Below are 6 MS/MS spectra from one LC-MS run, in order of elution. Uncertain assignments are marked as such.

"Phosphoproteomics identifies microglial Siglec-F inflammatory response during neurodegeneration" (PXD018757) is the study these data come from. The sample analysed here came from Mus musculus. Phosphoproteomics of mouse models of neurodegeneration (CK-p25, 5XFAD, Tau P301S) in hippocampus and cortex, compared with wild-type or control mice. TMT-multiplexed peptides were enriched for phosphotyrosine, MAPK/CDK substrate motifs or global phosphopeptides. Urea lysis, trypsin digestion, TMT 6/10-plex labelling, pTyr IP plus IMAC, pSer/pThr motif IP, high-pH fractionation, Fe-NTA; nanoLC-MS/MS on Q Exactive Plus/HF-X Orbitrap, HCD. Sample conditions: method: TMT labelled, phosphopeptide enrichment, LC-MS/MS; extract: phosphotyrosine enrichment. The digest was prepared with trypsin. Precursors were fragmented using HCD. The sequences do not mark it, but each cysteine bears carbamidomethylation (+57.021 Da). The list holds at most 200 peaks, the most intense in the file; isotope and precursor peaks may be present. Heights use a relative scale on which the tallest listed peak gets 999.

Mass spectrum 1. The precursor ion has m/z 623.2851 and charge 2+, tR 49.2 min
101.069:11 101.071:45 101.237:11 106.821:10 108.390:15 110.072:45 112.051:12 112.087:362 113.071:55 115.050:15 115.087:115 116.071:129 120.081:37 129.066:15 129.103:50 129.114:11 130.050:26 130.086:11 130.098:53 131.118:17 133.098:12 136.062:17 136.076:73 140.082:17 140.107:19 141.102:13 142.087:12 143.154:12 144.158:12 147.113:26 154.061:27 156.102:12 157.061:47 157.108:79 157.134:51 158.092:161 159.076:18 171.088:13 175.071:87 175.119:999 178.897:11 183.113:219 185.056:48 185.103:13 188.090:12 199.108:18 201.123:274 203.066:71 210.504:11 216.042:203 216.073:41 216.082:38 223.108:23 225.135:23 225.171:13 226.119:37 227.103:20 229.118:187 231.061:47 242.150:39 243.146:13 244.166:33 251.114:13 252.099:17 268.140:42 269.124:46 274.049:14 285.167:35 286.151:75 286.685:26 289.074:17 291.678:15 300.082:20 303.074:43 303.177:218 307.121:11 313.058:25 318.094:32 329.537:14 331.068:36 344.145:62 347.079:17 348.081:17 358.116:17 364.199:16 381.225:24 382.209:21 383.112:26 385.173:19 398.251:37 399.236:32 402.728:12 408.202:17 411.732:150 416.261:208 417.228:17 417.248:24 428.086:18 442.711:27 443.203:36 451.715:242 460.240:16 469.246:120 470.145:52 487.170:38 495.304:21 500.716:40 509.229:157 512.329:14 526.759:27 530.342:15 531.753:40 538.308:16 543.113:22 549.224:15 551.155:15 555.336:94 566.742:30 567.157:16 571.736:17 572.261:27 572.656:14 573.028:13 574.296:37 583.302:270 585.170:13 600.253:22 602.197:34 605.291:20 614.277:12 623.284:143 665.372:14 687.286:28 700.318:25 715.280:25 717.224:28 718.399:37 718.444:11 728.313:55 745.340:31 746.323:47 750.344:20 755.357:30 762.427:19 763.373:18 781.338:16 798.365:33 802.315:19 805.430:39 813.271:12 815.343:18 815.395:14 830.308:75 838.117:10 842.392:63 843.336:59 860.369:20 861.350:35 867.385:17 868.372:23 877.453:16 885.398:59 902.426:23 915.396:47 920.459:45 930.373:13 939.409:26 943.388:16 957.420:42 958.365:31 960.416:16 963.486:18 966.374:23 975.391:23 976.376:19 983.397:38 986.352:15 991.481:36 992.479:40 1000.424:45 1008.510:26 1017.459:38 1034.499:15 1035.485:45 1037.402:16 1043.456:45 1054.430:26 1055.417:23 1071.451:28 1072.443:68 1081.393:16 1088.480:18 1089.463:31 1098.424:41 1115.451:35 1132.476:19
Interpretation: LDDSY(+79.97)RLQR 99%
Bond coverage: 8 of 8
Annotation: {"175.119": "y1", "303.177": "y2", "416.261": "y3", "286.685": "y4^2", "815.395": "y5", "408.202": "y5^2", "902.426": "y6", "451.715": "y6^2", "1017.459": "y7", "509.229": "y7^2", "1132.476": "y8", "566.742": "y8^2", "229.118": "b2", "344.145": "b3", "830.308": "b6", "943.388": "b7", "1071.451": "b8", "157.108": "y1-H2O", "158.092": "y1-NH3", "285.167": "y2-H2O", "286.151": "y2-NH3", "398.251": "y3-H2O", "399.236": "y3-NH3", "555.336": "y4-NH3", "798.365": "y5-NH3", "885.398": "y6-NH3", "442.711": "y6-H2O^2", "443.203": "y6-NH3^2", "1000.424": "y7-NH3", "500.716": "y7-NH3^2", "1115.451": "y8-NH3", "1054.430": "b8-NH3", "201.123": "a2", "802.315": "a6", "915.396": "a7", "1043.456": "a8", "574.296": "p-H3PO4^2", "614.277": "p-H2O^2", "623.284": "p^2", "175.071": "internal DS-CO", "185.056": "internal DS-H2O", "203.066": "internal DS", "231.061": "internal DD", "242.150": "internal LQ", "300.082": "internal DDS-H2O", "303.074": "internal SY(+79.97)-CO", "313.058": "internal SY(+79.97)-H2O", "318.094": "internal DDS", "331.068": "internal SY(+79.97)", "487.170": "internal SY(+79.97)R", "600.253": "internal SY(+79.97)RL", "602.197": "internal DSY(+79.97)R", "101.071": "immonium Q", "112.087": "immonium R-NH3", "129.114": "immonium R", "136.076": "immonium Y", "216.042": "immonium Y(ph)"}

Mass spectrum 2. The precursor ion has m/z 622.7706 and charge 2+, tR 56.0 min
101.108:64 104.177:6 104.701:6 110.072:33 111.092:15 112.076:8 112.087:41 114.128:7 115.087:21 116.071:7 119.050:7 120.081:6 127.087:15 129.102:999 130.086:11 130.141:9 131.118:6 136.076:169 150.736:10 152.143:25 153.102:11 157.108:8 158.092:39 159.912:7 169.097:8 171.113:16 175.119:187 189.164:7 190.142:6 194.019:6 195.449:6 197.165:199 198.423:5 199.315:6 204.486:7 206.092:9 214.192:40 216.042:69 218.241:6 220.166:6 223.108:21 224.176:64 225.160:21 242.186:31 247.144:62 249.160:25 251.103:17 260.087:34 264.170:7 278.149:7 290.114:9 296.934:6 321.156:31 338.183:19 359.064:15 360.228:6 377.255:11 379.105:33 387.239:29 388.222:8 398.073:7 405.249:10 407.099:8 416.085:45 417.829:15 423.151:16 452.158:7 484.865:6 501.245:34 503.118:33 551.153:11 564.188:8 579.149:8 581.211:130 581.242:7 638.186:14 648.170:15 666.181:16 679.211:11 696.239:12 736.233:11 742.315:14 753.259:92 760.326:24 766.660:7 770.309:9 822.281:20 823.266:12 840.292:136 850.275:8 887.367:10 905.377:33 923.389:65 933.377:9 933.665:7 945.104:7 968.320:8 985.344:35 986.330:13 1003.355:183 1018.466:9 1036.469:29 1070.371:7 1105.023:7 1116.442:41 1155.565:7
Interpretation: KIYSGDY(+79.97)YR 98%
Bond coverage: 8 of 8
Annotation: {"175.119": "y1", "338.183": "y2", "581.211": "y3", "696.239": "y4", "753.259": "y5", "840.292": "y6", "1003.355": "y7", "1116.442": "y8", "242.186": "b2", "405.249": "b3", "157.108": "y1-H2O", "158.092": "y1-NH3", "321.156": "y2-NH3", "564.188": "y3-NH3", "679.211": "y4-NH3", "736.233": "y5-NH3", "822.281": "y6-H2O", "823.266": "y6-NH3", "985.344": "y7-H2O", "986.330": "y7-NH3", "224.176": "b2-H2O", "225.160": "b2-NH3", "387.239": "b3-H2O", "388.222": "b3-NH3", "101.108": "a1", "214.192": "a2", "377.255": "a3", "223.108": "internal YS-CO", "251.103": "internal YS", "260.087": "internal SGD", "359.064": "internal DY(+79.97)", "379.105": "internal Y(+79.97)Y-CO", "407.099": "internal Y(+79.97)Y", "416.085": "internal GDY(+79.97)", "423.151": "internal YSGD", "503.118": "internal SGDY(+79.97)", "579.149": "internal GDY(+79.97)Y", "112.087": "immonium R-NH3", "136.076": "immonium Y", "216.042": "immonium Y(ph)"}

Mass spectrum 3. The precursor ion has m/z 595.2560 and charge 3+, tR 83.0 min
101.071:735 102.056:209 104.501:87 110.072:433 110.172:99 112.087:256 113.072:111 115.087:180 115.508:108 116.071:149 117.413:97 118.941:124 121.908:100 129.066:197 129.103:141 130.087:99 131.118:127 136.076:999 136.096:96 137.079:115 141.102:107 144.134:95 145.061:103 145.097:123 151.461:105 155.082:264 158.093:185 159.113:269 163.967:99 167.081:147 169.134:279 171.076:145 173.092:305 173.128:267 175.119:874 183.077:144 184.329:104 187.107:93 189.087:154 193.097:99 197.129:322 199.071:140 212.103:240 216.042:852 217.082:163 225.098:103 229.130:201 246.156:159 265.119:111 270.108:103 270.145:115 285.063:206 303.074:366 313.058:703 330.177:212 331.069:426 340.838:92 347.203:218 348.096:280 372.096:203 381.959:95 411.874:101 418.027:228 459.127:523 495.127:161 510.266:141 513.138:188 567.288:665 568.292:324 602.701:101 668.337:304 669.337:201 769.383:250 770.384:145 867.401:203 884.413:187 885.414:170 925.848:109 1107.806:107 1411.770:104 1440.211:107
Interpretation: EASY(+79.97)QLQDTTGYTAR 75%; alternatively EAS(+79.97)YQLQDTTGYTAR 25%
Annotation for the leading candidate: {"175.119": "y1", "246.156": "y2", "347.203": "y3", "510.266": "y4", "567.288": "y5", "668.337": "y6", "769.383": "y7", "884.413": "y8", "158.093": "y1-NH3", "229.130": "y2-NH3", "330.177": "y3-NH3", "183.077": "b2-H2O", "270.108": "b3-H2O", "513.138": "b4-H2O", "102.056": "a1", "173.092": "a2", "459.127": "internal SY(+79.97)Q", "101.071": "immonium Q", "112.087": "immonium R-NH3", "136.076": "immonium Y", "216.042": "immonium Y(ph)", "137.079": "immonium Y 13C", "568.292": "y5 13C", "669.337": "y6 13C", "770.384": "y7 13C", "885.414": "y8 13C"}

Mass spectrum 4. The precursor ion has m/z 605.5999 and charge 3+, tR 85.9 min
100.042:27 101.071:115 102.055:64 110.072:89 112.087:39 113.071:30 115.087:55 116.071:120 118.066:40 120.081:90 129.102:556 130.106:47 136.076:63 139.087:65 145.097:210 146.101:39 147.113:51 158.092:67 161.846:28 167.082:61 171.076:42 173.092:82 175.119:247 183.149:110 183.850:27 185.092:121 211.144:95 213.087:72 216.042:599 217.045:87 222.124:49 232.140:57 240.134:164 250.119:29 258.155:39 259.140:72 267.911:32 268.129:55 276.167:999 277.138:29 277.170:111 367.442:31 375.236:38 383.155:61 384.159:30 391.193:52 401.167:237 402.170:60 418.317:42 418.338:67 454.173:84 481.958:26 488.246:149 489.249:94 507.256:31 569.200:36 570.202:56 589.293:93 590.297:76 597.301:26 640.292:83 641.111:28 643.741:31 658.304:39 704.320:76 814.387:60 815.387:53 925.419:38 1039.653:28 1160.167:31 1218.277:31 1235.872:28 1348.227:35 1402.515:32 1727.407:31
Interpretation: EKPSTDPLY(+79.97)DTPDTR 98%
Bond coverage: 7 of 14
Annotation: {"175.119": "y1", "276.167": "y2", "391.193": "y3", "488.246": "y4", "589.293": "y5", "704.320": "y6", "658.304": "b6", "158.092": "y1-NH3", "258.155": "y2-H2O", "259.140": "y2-NH3", "240.134": "b2-H2O", "640.292": "b6-H2O", "102.055": "a1", "401.167": "internal PSTD", "454.173": "internal PLY(+79.97)", "569.200": "internal DPLY(+79.97)", "112.087": "immonium R-NH3", "136.076": "immonium Y", "216.042": "immonium Y(ph)", "217.045": "immonium Y(ph) 13C", "277.170": "y2 13C", "402.170": "internal PSTD 13C", "489.249": "y4 13C"}

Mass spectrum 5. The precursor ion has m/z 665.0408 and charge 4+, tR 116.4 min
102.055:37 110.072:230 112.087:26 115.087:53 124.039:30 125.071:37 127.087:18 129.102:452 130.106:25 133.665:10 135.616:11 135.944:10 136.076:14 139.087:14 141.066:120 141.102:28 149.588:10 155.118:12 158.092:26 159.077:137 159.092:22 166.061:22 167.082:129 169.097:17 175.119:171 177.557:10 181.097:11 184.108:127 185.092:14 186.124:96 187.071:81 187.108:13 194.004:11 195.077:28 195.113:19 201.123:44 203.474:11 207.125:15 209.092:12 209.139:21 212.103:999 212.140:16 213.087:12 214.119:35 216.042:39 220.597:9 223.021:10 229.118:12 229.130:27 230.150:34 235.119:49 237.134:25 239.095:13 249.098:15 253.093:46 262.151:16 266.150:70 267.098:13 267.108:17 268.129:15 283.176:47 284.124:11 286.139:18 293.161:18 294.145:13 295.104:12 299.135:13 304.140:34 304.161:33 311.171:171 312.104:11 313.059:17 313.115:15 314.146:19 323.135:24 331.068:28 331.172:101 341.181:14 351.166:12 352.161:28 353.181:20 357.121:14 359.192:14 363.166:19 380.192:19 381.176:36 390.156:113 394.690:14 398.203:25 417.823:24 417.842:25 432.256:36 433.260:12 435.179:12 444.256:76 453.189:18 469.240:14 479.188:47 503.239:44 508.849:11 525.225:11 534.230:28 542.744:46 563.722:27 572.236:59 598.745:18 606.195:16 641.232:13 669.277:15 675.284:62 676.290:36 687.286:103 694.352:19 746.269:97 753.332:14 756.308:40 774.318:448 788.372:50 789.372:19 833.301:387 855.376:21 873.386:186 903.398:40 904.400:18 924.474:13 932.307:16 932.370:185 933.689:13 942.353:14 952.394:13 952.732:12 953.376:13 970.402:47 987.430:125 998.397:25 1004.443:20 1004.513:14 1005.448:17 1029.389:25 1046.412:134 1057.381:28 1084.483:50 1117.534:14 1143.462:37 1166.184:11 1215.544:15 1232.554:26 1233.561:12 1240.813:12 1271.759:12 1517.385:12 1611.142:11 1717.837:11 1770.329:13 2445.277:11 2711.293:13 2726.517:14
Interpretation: TKENS(+79.97)PHWEHVDLTDIY(+79.97)KER 85%
Bond coverage: 11 of 19
Annotation: {"175.119": "y1", "304.161": "y2", "432.256": "y3", "675.284": "y4", "788.372": "y5", "394.690": "y5^2", "903.398": "y6", "1004.443": "y7", "1117.534": "y8", "1232.554": "y9", "230.150": "b2", "359.192": "b3", "158.092": "y1-NH3", "212.140": "b2-H2O", "341.181": "b3-H2O", "312.104": "b5-NH3^2", "102.055": "immonium E", "110.072": "immonium H", "112.087": "immonium R-NH3", "136.076": "immonium Y", "159.092": "immonium W", "216.042": "immonium Y(ph)", "433.260": "y3 13C", "676.290": "y4 13C", "789.372": "y5 13C", "904.400": "y6 13C", "1005.448": "y7 13C", "1233.561": "y9 13C"}

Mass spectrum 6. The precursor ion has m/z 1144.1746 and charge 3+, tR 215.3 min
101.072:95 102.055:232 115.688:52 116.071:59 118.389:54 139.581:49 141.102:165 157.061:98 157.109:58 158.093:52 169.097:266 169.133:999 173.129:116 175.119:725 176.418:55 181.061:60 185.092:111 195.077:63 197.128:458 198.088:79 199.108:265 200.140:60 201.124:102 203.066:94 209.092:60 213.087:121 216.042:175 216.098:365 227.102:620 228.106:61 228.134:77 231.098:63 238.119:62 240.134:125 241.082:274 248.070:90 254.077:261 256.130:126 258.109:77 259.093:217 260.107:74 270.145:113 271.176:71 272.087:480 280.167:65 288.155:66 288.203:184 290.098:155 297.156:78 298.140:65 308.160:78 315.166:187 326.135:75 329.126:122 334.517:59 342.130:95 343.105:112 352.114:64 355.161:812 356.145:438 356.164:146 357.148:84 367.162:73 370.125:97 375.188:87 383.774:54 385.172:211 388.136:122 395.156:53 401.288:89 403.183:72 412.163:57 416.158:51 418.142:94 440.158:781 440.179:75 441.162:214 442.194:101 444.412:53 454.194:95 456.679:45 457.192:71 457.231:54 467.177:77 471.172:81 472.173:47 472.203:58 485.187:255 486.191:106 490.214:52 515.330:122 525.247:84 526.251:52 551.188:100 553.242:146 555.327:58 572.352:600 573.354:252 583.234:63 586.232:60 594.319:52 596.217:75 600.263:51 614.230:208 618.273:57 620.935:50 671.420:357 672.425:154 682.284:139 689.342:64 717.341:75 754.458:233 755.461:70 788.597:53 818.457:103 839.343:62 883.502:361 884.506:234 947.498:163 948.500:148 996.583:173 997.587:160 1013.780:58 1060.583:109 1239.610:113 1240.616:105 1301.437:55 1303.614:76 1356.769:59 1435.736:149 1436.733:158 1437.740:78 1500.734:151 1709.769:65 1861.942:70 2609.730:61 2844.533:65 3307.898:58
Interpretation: DSSLSQVCSPAADPEEEEPVY(+79.97)IEM(+15.99)VGNILR 80%; alternatively DSSLSQVCS(+79.97)PAADPEEEEPVYIEM(+15.99)VGNILR 5%
Annotation for the leading candidate: {"175.119": "y1", "288.203": "y2", "401.288": "y3", "515.330": "y4", "572.352": "y5", "671.420": "y6", "818.457": "y7", "947.498": "y8", "1060.583": "y9", "1303.614": "y10", "203.066": "b2", "290.098": "b3", "403.183": "b4", "490.214": "b5", "618.273": "b6", "717.341": "b7", "157.109": "y1-H2O", "158.093": "y1-NH3", "271.176": "y2-NH3", "555.327": "y5-NH3", "754.458": "y7-CH4SO", "883.502": "y8-CH4SO", "996.583": "y9-CH4SO", "1239.610": "y10-CH4SO", "1435.736": "y12-CH4SO", "272.087": "b3-H2O", "385.172": "b4-H2O", "472.203": "b5-H2O", "600.263": "b6-H2O", "375.188": "a4", "689.342": "a7", "238.119": "internal SPA-H2O", "240.134": "internal PAA", "256.130": "internal SPA", "258.109": "internal AAD", "270.145": "internal SSL-H2O", "288.155": "internal SSL", "297.156": "internal SQV-H2O", "315.166": "internal SQV", "342.130": "internal DPE", "355.161": "internal PAAD", "356.145": "internal PEE", "370.125": "internal EEE-H2O", "388.136": "internal EEE", "416.158": "internal CSPA", "440.158": "internal PVY(+79.97)", "471.172": "internal DPEE", "485.187": "internal PEEE", "553.242": "internal PVY(+79.97)I", "614.230": "internal PEEEE", "682.284": "internal PVY(+79.97)IE", "101.072": "immonium Q", "102.055": "immonium E", "216.042": "immonium Y(ph)", "356.164": "internal PAAD 13C", "357.148": "internal PEE 13C", "441.162": "internal PVY(+79.97) 13C", "472.173": "internal DPEE 13C", "486.191": "internal PEEE 13C", "573.354": "y5 13C", "672.425": "y6 13C", "755.461": "y7-CH4SO 13C", "884.506": "y8-CH4SO 13C", "948.500": "y8 13C", "997.587": "y9-CH4SO 13C", "1240.616": "y10-CH4SO 13C", "1436.733": "y12-CH4SO 13C", "1437.740": "y12-CH4SO 13C2"}